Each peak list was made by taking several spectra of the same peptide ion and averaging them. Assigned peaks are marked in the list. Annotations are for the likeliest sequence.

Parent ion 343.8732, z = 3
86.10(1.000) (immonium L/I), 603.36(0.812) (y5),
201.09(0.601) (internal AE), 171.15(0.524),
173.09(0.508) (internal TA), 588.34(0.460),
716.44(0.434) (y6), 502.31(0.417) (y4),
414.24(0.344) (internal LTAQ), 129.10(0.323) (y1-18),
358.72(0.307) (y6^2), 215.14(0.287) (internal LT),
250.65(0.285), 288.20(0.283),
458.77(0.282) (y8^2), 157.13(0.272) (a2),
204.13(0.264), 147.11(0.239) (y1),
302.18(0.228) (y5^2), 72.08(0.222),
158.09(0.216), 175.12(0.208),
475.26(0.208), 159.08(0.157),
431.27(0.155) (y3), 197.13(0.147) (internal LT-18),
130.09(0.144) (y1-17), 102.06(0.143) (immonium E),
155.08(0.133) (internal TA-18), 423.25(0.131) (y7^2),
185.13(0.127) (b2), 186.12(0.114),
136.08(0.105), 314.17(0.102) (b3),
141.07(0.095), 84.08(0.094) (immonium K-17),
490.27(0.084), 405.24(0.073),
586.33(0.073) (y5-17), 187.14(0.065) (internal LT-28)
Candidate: IAELTAQRK
Probability correct: 0.99
Other contenders: none
Modified residues: none; Molecular formula: C44H80N14O14; Bonds covered: 7 of 8; Protein: Peptidase T (pepT, P29745); Taxon: Escherichia coli

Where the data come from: Sample source (organism): Escherichia coli. The fragmentation method was HCD.